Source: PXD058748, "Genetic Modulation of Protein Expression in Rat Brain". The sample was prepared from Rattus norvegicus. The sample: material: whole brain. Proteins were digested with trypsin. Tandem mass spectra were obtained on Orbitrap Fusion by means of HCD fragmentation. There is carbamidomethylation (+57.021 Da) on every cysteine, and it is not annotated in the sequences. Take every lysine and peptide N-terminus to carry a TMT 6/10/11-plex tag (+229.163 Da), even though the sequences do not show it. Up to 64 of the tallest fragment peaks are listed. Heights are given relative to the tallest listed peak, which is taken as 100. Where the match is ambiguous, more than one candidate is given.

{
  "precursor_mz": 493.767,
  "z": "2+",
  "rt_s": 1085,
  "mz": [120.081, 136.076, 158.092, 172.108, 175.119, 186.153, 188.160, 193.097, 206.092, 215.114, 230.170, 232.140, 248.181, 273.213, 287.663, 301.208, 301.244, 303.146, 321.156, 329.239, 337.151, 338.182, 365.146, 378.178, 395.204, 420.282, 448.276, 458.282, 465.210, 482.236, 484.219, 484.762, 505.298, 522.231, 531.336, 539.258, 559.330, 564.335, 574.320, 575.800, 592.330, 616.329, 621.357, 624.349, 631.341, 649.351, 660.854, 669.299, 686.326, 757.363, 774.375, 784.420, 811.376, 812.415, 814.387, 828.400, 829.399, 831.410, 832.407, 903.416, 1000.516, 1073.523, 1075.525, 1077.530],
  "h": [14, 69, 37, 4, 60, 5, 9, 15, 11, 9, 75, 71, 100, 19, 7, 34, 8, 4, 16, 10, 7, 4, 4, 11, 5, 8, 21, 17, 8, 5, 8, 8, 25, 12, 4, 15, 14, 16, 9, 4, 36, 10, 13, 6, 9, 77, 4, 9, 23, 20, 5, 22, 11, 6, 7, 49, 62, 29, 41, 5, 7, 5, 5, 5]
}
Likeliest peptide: AFGSGYR
Estimated probability: 99%
Monoisotopic mass: 985.5184 Da; Explained intensity: 54%; Backbone bonds with an ion: 6 of 6; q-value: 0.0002; Species: Rattus norvegicus; Neutral mass: 985.519 Da; Order taken from the database: none
Fragment assignments:
120.08  imm F
136.08  imm Y
158.09  y1-NH3
175.12  y1
230.17  whole tag
273.21  a1
301.21  b1
321.16  y2-NH3
338.18  y2
365.15  int(GSGY)
378.18  y3-NH3
395.20  y3
420.28  a2
448.28  b2
465.21  y4-NH3
482.24  y4
484.76  prec-H2O^2+
505.30  b3
522.23  y5-NH3
539.26  y5
564.34  a4
574.32  b4-H2O
592.33  b4
621.36  a5
631.34  b5-H2O
649.35  b5
669.30  y6-NH3
686.33  y6
784.42  a6
812.42  b6